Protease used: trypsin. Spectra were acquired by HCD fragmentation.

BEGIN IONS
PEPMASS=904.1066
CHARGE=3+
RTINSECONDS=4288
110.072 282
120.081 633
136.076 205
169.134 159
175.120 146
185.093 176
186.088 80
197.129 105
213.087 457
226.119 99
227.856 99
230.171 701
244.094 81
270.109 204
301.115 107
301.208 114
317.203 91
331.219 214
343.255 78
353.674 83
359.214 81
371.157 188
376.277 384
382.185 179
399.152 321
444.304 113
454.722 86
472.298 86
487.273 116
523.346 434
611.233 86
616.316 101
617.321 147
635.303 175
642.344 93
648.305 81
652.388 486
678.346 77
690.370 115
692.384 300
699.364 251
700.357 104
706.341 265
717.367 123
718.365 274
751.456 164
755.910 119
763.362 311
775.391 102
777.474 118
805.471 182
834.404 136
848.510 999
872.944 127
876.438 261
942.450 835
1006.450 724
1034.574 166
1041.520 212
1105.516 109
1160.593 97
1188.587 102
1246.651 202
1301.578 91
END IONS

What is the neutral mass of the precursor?
2709.298 Da. Working: subtract the proton mass 1.00728 from the m/z, then multiply by 3.

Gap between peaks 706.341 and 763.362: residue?
Measured gap 57.021 versus residue mass 57.021: a match to glycine (G).

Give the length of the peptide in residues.
The peptide is 23 residues long.

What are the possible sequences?
[TMT6plex]-SM[Oxidation]GGGAGAGDVFPDPDGEPVEFK[TMT6plex]
Confidence: 0.99
Could also be: none in contention

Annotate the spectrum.
120.081 immonium F
186.088 int(GGA)
230.171 whole tag
244.094 int(AGD)
270.109 int(PDG)
301.115 int(GAGD)
317.203 b1
376.277 y1
399.152 int(PDGE)
523.346 y2
611.233 int(PDPDGE)
635.303 b5
642.344 b6-CH4SO
652.388 y3
678.346 a6
699.364 b7-CH4SO
706.341 b6
751.456 y4
763.362 b7
834.404 b8
848.510 y5
942.450 b10-CH4SO
1006.450 b10
1034.574 y7
1041.520 b11-CH4SO
1105.516 b11
1188.587 b12-CH4SO
1246.651 y9

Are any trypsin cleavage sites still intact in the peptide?
No missed cleavages.